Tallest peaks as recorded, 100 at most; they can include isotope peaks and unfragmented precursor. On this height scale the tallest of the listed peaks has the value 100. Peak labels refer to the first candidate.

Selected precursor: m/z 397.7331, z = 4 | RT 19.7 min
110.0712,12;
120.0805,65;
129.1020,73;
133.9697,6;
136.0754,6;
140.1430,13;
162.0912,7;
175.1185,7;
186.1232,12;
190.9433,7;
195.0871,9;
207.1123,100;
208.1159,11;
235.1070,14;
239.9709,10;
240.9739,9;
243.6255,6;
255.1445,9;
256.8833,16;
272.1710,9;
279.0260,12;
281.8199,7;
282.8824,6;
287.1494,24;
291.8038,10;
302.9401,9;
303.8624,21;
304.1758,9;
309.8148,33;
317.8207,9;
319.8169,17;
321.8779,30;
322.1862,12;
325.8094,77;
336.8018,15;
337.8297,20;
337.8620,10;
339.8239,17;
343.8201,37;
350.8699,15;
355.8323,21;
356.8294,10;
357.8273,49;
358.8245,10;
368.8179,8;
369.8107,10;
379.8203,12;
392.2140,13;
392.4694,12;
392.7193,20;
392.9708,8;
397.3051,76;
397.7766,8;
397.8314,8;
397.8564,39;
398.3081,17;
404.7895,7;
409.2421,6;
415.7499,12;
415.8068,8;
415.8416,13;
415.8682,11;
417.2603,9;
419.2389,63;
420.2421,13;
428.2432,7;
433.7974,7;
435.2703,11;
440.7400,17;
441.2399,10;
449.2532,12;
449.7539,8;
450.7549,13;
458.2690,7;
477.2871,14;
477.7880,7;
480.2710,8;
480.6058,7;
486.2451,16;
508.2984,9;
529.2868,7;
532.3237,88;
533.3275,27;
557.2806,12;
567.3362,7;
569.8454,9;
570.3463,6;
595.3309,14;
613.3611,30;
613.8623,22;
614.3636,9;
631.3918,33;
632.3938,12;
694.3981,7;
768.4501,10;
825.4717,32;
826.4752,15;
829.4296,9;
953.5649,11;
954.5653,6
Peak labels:
- y4, 532.3237
- Imm-F, 120.0805
- y3, 419.2389
- y5, 631.3918
- y7, 825.4717
- y11++, 613.3611
- y4 13C, 533.3275
- y11++ 13C, 613.8623
- y7 13C, 826.4752
- y8++, 477.2871
- y3 13C, 420.2421
- Imm-H, 110.0712
- y5 13C, 632.3938
- y8, 953.5649
- y6, 768.4501
- internal-LFR, 417.2603
- y2-NH3, 255.1445
- y11++ 13C2, 614.3636
- y10++, 569.8454
- y2, 272.1710
- y8++ 13C, 477.7880
- y12+++, 458.2690
- y10++ 13C, 570.3463
- y11+++, 409.2421
- y8 13C, 954.5653
Likeliest peptide: KSFSGKKGHVLFRP
P(correct): 0.99
Lower-ranked matches: none
Calculated monoisotopic mass: 1586.9045 Da; Error: -0.8 ppm; Intensity explained: 30%; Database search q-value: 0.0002; Source protein: Inter-alpha-trypsin inhibitor heavy chain H1 (ITIH1, P19827); Location: 223-236; Taxon: Homo sapiens; Measured neutral mass: 1586.903 Da

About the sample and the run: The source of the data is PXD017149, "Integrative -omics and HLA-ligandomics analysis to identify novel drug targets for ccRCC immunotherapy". Sample from Homo sapiens. The sample: material: tumor tissue; clinical group: clear cell renal cell carcinoma; extract: HLA class II peptides (Tü39 and L243 immunoprecipitation). These are peptides measured without any protease digest. Instrument: LTQ Orbitrap, HCD.